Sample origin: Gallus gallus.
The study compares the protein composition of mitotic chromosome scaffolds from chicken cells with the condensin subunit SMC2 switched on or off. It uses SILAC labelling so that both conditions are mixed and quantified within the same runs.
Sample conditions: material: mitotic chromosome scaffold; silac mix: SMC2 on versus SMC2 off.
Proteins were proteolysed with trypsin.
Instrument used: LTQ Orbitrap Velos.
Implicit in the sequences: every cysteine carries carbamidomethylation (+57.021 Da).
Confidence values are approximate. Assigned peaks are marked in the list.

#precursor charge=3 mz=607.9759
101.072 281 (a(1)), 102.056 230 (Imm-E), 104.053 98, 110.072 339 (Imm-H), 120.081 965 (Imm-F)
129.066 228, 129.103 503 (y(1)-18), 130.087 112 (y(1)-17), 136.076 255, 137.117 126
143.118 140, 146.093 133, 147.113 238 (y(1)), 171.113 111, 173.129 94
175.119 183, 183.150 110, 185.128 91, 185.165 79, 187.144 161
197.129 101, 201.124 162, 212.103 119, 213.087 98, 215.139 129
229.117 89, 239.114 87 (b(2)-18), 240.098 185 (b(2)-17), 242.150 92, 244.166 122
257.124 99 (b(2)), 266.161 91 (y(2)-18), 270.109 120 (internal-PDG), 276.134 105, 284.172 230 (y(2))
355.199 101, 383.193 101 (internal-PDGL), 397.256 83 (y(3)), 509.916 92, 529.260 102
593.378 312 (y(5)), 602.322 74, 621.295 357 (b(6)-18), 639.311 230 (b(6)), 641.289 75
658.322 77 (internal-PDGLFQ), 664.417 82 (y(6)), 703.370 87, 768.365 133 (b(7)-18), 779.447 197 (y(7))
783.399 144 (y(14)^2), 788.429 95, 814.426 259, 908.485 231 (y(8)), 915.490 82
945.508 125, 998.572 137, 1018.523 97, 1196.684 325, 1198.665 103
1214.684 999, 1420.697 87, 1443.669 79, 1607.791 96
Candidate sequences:
- QQPDGLFQEDAPVIHK, firm
Modified residues: none; Chemical formula: C81H124N22O26; Matched intensity: 48%; Bonds covered: 9 of 15; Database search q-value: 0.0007; Stretches of unproven order: P3-L6, F7-Q8, P12-V13